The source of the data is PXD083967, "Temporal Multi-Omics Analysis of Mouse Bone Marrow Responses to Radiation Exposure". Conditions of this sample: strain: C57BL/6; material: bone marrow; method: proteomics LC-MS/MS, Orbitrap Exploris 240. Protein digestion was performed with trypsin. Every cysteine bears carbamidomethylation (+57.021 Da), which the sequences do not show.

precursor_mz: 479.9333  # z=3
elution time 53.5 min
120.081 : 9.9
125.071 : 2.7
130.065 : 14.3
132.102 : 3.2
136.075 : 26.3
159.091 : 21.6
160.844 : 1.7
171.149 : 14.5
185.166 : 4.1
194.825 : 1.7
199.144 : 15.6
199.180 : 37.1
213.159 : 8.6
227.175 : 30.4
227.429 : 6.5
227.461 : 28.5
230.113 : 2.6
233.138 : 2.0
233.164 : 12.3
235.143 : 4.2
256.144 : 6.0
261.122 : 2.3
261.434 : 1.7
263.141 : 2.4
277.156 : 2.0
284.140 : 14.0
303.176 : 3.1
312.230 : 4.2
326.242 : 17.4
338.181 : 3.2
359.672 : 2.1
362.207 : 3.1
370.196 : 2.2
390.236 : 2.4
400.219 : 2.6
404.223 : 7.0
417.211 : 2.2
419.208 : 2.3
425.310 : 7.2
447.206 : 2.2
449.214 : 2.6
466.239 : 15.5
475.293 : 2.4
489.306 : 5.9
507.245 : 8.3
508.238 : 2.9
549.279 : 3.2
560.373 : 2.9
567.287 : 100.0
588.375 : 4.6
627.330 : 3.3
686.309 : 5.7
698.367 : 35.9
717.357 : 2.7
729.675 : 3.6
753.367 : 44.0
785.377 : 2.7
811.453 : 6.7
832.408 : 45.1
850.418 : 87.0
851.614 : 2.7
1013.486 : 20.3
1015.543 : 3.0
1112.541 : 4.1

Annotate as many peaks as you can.
m/z 338.181: y2 +RY
m/z 466.239: y3 +Q
m/z 567.287: y4 +T
m/z 753.367: y5 +W
m/z 850.418: y6 +P
m/z 1013.486: y7 +Y
m/z 507.245: y7²⁺
m/z 1112.541: y8 +V
m/z 227.175: b2 +LL
m/z 326.242: b3 +V
m/z 425.310: b4 +V
m/z 588.375: b5 +Y
m/z 449.214: y3-NH3
m/z 549.279: y4-H2O
m/z 832.408: y6-H2O
m/z 199.180: a2
m/z 171.149: internal-VV-CO
m/z 185.166: internal-LV-CO
m/z 199.144: internal-VV
m/z 213.159: internal-LV
m/z 230.113: internal-TQ
m/z 256.144: internal-PW-CO
m/z 261.122: internal-YP
m/z 284.140: internal-PW
m/z 312.230: internal-LVV
m/z 362.207: internal-VVY
m/z 475.293: internal-LVVY
m/z 136.075: imm(Y)
m/z 159.091: imm(W)

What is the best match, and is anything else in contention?
LLVVYPWTQRY
Probability correct: 99%

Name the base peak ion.
The m/z 567.287 peak is y4, meaning the last 4 residues (TQRY), charge 1+.

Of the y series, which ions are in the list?
y2, y3, y4, y5, y6, y7 and y8.